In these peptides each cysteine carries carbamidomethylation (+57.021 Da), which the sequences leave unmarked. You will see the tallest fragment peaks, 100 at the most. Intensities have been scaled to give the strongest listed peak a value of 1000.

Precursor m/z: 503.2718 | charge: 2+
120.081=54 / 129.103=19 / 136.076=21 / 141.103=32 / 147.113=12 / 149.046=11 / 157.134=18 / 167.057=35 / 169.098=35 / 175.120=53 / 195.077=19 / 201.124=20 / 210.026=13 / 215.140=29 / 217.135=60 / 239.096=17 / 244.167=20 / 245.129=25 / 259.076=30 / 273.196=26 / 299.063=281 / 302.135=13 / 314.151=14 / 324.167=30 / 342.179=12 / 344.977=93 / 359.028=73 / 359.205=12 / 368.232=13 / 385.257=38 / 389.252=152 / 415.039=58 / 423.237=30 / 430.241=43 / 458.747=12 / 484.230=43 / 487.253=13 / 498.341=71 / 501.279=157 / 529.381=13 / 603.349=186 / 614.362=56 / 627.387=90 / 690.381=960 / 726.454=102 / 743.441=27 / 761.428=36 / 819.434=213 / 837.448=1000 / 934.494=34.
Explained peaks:
| m/z | ion |
|---|---|
| 175.120 | y1 |
| 389.252 | y3 |
| 603.349 | y5 |
| 690.381 | y6 |
| 837.448 | y7 |
| 934.494 | y8 |
| 169.098 | b2 |
| 487.253 | y4-NH3 |
| 819.434 | y7-H2O |
| 458.747 | y8-H2O 2+ |
| 141.103 | a2 |
| 215.140 | LT internal |
| 217.135 | PF-CO internal |
| 245.129 | PF internal |
| 302.135 | SVD internal |
| 120.081 | imm(F) |
What it could be: {"APFSVDLTR": 0.99}
Modifications: none
Calculated monoisotopic mass: 1004.5291 Da
Precursor mass error: -0.0 ppm
Explained intensity: 65%
Backbone bonds with an ion: 6 of 8
Protein: Histone arginine methyltransferase PRMT3 (BN1205_056120, B9QIS1)
Location: 586-594
Protein's organism: Toxoplasma gondii
Observed mass: 1004.529 Da

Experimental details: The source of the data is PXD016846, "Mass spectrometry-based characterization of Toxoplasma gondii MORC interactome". The study's record names Toxoplasma gondii RH and Toxoplasma gondii PRU. Anti-FLAG M2 affinity purification of HA-Flag-MORC from parasite extracts, FLAG peptide elution, optional Superose 6 size exclusion, gel bands excised, in-gel trypsin digestion, nanoLC C18 25-min gradient, Orbitrap Velos Pro (RH) or Q Exactive Plus (Pru) MS/MS. Recorded for this sample: genotype: HA-Flag-tagged MORC, ku80 knockout; material: parasite cell extract, affinity purified eluate gel band; treatment: anti-FLAG pull-down of MORC. The protein sample was treated with trypsin for digestion.